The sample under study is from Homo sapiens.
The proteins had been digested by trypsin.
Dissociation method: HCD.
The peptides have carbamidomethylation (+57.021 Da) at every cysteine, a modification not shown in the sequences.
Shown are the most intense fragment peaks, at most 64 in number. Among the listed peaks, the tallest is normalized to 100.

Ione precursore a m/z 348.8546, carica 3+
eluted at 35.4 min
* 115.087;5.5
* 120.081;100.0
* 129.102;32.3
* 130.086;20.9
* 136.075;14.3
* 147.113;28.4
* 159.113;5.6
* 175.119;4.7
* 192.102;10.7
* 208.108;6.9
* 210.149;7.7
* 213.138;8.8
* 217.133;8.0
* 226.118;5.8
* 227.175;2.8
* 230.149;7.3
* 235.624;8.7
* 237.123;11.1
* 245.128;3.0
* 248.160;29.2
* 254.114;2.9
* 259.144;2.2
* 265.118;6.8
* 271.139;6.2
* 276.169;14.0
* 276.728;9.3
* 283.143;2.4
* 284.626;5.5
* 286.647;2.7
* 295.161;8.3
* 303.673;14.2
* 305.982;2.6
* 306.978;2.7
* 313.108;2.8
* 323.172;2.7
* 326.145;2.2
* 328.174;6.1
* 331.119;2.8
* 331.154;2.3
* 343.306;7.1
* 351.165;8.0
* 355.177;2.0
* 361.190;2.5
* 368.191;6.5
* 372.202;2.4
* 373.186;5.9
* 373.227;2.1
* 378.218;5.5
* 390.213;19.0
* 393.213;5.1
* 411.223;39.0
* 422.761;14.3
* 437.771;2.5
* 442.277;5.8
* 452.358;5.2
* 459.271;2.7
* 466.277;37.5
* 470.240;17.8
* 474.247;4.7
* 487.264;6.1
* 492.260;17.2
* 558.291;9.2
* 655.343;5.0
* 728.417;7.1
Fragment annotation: 120.081: immonium F, 411.223: y3, 129.102: y1-H2O, 248.160: y2, 147.113: y1, 130.086: y1-NH3, 390.213: b3, 470.240: b4-NH3, 136.075: immonium Y, 276.169: b2, 237.123: int YT-CO, 558.291: y4, 235.624: b4-NH3 2+, 217.133: int PF-CO, 230.149: y2-H2O, 265.118: int YT, 271.139: y4-NH3 2+, 328.174: y5 2+, 487.264: b4, 373.186: b3-NH3, 393.213: y3-H2O, 655.343: y5, 245.128: int PF, 459.271: a4, 372.202: b3-H2O, 259.144: b2-NH3
Likeliest peptide: FKNPFYTK 99%
Formula: C52H73N11O12; Mass error: -2.0 ppm; Bonds covered: 6 of 7; From protein: Myotubularin (MTM1, Q13496)